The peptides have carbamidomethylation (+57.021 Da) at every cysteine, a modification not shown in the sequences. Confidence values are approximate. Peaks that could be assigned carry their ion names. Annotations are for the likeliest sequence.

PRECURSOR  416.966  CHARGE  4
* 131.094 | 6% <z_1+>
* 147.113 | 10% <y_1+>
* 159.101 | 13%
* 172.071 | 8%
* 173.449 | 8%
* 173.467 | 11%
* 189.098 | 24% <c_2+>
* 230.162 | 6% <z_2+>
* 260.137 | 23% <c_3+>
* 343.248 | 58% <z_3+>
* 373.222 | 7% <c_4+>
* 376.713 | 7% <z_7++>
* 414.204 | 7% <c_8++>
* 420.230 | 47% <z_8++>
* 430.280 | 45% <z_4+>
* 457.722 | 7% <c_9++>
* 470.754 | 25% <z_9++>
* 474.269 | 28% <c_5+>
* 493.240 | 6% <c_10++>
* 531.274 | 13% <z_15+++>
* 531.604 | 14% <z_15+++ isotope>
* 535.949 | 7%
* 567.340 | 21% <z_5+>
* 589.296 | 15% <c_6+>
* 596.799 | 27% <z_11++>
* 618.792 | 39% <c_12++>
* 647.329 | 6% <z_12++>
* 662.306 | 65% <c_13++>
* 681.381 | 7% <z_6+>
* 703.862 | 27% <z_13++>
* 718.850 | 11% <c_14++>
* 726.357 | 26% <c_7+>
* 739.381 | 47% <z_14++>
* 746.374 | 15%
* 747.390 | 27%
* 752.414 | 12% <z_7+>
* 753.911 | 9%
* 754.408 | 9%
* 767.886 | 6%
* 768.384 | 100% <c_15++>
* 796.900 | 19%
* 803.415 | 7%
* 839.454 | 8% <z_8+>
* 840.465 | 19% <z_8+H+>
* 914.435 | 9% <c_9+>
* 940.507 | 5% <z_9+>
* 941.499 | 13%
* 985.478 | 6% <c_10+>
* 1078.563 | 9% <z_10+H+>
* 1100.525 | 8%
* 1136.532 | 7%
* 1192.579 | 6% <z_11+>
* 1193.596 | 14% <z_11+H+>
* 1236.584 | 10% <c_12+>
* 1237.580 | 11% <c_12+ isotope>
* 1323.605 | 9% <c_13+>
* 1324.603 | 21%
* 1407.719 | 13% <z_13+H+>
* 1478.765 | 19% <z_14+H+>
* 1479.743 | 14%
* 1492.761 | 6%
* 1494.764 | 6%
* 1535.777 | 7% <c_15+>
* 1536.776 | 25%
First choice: GNALTDHTSANHSLVK
Confidence: secure, 99%
Modifications: none
Theoretical neutral mass: 1663.8278 Da
Bond coverage: 15 of 15
From protein: Voltage-gated delayed rectifier potassium channel KCNH1 (Kcnh1, Q60603)
Residues: 769-784
Precursor neutral mass: 1663.835 Da
Residues whose order the peaks leave open: none

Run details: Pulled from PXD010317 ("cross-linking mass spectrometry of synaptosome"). Taxon: Mus musculus. Cross-linking mass spectrometry with the MS-cleavable cross-linker DSSO was used to map protein-protein interactions and complex architecture in synaptosome and microsome fractions from mouse hippocampus and cerebellum. Each preparation was fractionated by strong cation exchange and the later, higher-charged fractions were analysed by LC-MS. Experimental condition: run type: fraction series; strain: C57BL/6; material: cerebellum; extract: synaptosome fraction; treatment: DSSO cross-linking; fraction: SCX fraction 19. Proteolytic enzyme: trypsin. Precursors were fragmented using ETD; instrument: LTQ Orbitrap Elite.